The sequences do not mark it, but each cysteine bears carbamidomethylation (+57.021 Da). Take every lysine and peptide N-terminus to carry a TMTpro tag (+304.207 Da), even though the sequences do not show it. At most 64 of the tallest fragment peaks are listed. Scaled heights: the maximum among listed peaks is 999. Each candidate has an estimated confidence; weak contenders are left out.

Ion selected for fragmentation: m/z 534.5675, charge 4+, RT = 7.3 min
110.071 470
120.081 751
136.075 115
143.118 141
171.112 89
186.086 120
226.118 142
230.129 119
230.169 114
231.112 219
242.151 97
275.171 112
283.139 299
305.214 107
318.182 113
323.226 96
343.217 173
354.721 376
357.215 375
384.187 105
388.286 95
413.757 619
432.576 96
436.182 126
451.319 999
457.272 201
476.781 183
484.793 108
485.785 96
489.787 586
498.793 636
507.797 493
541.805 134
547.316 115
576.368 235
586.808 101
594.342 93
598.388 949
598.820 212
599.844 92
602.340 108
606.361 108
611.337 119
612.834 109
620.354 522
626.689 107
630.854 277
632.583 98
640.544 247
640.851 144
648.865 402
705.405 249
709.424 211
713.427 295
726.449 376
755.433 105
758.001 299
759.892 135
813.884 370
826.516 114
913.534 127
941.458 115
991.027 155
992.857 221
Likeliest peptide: VATHLSTPQGLQFK
P(correct): 99%
PTMs: only the fixed ones | Chemical formula: C85[13C]14H161N21[15N]4O26 | Precursor mass error: +0.6 ppm | Cleavages seen: 10 of 13 | Species: Homo sapiens | Stretches of unproven order: V1-T3, P8-Q9
Fragment annotation:
110.071 imm. H
120.081 imm. F
143.118 int GL-CO
171.112 int GL
186.086 int QG
226.118 int PQ
242.151 int LQ
283.139 int PQG
305.214 cleaved tag
357.215 b4^2
384.187 int TPQG
413.757 b5^2
451.319 y1
457.272 b6^2
498.793 b7-H2O^2
507.797 b7^2
547.316 b8-H2O^2
576.368 b3
598.388 y2
620.354 b9^2
648.865 b10^2
705.405 b11^2
709.424 y3-NH3
713.427 b4
726.449 y3
826.516 b5
913.534 b6

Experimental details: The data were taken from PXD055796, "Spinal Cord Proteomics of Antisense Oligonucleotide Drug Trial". Biological source: Homo sapiens. The sample: run type: fraction series; material: spinal cord tissue; extract: high-pH reversed-phase peptide fraction; fraction: 24. Proteins were subjected to digestion with trypsin. Note that the data were acquired on Orbitrap Astral with HCD fragmentation.